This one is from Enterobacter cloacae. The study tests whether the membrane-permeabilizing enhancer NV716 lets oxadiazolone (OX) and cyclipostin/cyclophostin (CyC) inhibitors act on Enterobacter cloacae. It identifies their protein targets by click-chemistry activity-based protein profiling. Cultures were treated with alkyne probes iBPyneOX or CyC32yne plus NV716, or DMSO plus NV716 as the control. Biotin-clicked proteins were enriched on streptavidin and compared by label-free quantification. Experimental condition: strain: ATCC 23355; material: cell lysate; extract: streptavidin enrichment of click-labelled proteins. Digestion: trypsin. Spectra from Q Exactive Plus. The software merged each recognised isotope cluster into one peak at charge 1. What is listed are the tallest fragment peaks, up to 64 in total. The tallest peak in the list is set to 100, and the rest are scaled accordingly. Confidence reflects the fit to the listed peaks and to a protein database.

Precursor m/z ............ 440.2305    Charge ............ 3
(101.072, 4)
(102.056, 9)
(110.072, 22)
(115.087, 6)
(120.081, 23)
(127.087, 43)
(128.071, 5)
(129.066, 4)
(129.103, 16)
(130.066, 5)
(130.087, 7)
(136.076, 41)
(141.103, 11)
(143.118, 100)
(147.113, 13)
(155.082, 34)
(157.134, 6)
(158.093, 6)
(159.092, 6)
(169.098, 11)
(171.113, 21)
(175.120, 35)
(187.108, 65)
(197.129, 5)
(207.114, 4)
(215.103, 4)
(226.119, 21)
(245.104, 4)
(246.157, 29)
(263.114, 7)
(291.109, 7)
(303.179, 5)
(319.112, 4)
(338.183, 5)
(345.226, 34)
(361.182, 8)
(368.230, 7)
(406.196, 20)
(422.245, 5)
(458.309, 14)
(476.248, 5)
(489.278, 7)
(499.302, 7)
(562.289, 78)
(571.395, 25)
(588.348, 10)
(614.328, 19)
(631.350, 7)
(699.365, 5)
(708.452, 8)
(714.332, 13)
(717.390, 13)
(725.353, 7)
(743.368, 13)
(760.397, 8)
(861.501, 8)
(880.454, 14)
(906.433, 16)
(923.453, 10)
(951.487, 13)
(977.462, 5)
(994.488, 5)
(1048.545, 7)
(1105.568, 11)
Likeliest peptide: none found
Observed mass: 1317.670 Da